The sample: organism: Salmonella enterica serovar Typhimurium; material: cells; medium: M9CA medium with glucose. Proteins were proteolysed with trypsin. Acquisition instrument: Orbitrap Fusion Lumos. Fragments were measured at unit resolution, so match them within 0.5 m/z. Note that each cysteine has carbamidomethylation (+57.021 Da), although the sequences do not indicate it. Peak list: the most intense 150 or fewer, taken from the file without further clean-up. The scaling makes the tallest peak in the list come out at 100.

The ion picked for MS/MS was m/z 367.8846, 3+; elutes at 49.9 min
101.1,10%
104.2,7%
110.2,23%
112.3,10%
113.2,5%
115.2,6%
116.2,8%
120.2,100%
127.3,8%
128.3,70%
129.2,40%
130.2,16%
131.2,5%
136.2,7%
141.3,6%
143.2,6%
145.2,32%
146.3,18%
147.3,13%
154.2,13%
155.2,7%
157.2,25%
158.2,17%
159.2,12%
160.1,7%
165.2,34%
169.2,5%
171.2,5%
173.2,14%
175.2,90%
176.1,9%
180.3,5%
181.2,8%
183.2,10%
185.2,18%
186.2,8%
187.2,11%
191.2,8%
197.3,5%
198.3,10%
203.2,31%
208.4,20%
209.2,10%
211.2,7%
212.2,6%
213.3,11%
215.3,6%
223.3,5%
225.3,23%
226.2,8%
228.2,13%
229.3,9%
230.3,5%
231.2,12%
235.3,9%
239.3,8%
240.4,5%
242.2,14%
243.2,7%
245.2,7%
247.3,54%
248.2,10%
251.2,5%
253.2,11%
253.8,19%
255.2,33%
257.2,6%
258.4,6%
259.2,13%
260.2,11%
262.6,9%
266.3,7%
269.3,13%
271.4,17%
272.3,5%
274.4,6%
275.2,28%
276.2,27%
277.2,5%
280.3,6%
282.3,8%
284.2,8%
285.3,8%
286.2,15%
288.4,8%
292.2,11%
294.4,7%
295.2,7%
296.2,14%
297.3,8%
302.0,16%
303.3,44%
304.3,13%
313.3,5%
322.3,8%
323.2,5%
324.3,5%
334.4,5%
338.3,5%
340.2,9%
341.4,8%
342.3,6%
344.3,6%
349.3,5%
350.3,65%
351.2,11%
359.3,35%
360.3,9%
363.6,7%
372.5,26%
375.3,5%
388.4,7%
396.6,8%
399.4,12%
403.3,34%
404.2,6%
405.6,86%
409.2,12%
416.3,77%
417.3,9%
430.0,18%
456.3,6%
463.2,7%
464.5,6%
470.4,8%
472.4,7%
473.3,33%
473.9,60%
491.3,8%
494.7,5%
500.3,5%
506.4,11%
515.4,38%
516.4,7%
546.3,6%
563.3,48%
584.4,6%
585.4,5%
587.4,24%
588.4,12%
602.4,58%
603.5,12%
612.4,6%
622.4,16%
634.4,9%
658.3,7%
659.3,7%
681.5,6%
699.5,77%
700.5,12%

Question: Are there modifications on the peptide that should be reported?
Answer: Yes, this peptide carries an acetaldehyde adduct on the N-terminus.

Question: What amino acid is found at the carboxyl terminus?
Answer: Arginine, i.e. R.

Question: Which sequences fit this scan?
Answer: [Delta:H(2)C(2)]-TFQPSVLKR
Estimated confidence: 90%

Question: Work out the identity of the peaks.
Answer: imm(F) (120.2); b1 (128.3); y1-H2O (157.2); y1 (175.2); a2 (247.3); b2-H2O (257.2); b2 (275.2); y2-NH3 (286.2); y5²⁺ (302.0); y2 (303.3); y6²⁺ (350.3); a3 (375.3); y3-NH3 (399.4); b3 (403.3); b3 13C (404.2); y3 (416.3); y3 13C (417.3); b4 (500.3); y4 (515.4); y4 13C (516.4); b5 (587.4); y5 (602.4); y5 13C (603.5); y6 (699.5); y6 13C (700.5)

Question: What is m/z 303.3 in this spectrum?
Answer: m/z 303.3 is assigned as y2, that is, the last 2 residues (KR), charge 1+.